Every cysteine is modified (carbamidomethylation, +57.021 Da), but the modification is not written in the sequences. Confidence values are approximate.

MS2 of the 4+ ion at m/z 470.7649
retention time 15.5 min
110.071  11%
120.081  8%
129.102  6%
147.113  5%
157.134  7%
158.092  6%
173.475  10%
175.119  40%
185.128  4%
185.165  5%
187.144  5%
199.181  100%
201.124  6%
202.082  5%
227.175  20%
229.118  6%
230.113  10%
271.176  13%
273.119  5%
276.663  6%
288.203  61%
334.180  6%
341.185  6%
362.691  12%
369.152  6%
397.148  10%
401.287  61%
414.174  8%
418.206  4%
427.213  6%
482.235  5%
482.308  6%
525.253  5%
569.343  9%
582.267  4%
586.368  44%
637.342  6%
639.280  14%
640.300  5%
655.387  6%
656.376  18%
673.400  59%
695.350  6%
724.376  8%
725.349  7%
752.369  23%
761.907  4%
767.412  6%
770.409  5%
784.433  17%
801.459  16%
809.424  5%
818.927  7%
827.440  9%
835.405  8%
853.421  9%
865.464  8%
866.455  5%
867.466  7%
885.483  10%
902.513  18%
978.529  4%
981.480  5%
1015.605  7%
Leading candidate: LIDGSHK(gg)ITQSNAILR
Posterior probability: 99%
Modified residues: a diglycine remnant of ubiquitin on K7; Elemental formula: C80H138N26O26; Matched intensity: 71%; Cleavages seen: 9 of 15; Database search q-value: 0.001; Observed mass: 1879.030 Da
Assigned peaks:
110.071  11% immonium H
120.081  8% ?
129.102  6% ?
147.113  5% ?
157.134  7% int AI-CO
158.092  6% y1-NH3+
173.475  10% ?
175.119  40% y1+
185.128  4% int AI
185.165  5% ?
187.144  5% ?
199.181  100% a2+
201.124  6% int ID-CO
202.082  5% int SN
227.175  20% b2+
229.118  6% int ID
230.113  10% int TQ
271.176  13% y2-NH3+
273.119  5% int SNA
276.663  6% ?
288.203  61% y2+
334.180  6% ?
341.185  6% ?
362.691  12% ?
369.152  6% ?
397.148  10% int DGSH
401.287  61% y3+
414.174  8% ?
418.206  4% ?
427.213  6% ?
482.235  5% ?
482.308  6% ?
525.253  5% ?
569.343  9% y5-NH3+
582.267  4% ?
586.368  44% y5+
637.342  6% ?
639.280  14% ?
640.300  5% ?
655.387  6% y6-H2O+
656.376  18% y6-NH3+
673.400  59% y6+
695.350  6% ?
724.376  8% ?
725.349  7% ?
752.369  23% ?
761.907  4% ?
767.412  6% ?
770.409  5% ?
784.433  17% y7-NH3+
801.459  16% y7+
809.424  5% ?
818.927  7% y14-NH3++
827.440  9% y14++
835.405  8% ?
853.421  9% ?
865.464  8% b7+
866.455  5% ?
867.466  7% ?
885.483  10% y8-NH3+
902.513  18% y8+
978.529  4% b8+
981.480  5% ?
1015.605  7% ?

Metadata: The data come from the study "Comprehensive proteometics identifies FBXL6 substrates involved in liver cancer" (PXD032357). Species of origin: Mus musculus. Sample details: material: liver tissue; health: hepatocellular carcinoma. Proteolysis was carried out with trypsin. Fragmentation: HCD; instrument: Orbitrap Fusion.